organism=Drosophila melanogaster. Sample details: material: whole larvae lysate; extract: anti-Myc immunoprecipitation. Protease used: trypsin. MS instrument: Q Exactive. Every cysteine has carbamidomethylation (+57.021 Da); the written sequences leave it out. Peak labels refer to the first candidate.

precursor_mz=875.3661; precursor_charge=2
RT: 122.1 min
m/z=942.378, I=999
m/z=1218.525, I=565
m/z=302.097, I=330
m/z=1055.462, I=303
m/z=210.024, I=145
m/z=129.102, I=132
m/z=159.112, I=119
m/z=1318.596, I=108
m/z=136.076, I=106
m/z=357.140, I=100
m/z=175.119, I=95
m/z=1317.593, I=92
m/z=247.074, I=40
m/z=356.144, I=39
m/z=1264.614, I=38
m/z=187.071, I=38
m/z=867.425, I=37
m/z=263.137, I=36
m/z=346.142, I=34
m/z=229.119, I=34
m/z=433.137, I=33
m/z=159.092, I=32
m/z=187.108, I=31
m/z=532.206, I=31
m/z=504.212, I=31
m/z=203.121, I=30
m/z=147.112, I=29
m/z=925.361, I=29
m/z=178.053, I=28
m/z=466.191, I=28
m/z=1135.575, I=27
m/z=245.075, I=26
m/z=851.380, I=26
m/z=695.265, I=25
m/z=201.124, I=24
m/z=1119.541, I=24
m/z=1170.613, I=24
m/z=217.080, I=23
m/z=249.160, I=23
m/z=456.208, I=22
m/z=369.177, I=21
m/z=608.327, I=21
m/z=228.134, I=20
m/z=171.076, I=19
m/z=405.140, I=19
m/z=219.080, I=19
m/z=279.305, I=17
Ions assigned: 136.076 = imm(Y); 175.119 = y1+; 187.071 = b2+; 217.080 = int ED-CO; 219.080 = int DM-CO; 245.075 = int ED; 247.074 = int DM; 263.137 = int VY; 302.097 = b3+; 346.142 = int DMV; 405.140 = a4+; 433.137 = b4+; 466.191 = y3+; 504.212 = a5+; 532.206 = b5+; 695.265 = b6+; 942.378 = y7+; 1055.462 = y8+; 1218.525 = y9+; 1317.593 = y10+; 1318.596 = y10+ M+1
Putative IDs:
- GEDMVYLPSYEMCR | 99%
Modifications: only the fixed ones | Formula: C74H112N18O25S3 | Theoretical neutral mass: 1748.7208 Da | Precursor mass error: -1.8 ppm | Intensity explained: 73% | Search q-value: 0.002 | Taxon: Drosophila melanogaster | Measured neutral mass: 1748.718 Da | Order not shown by the fragments: G1-E2, P8-E11, M12-C13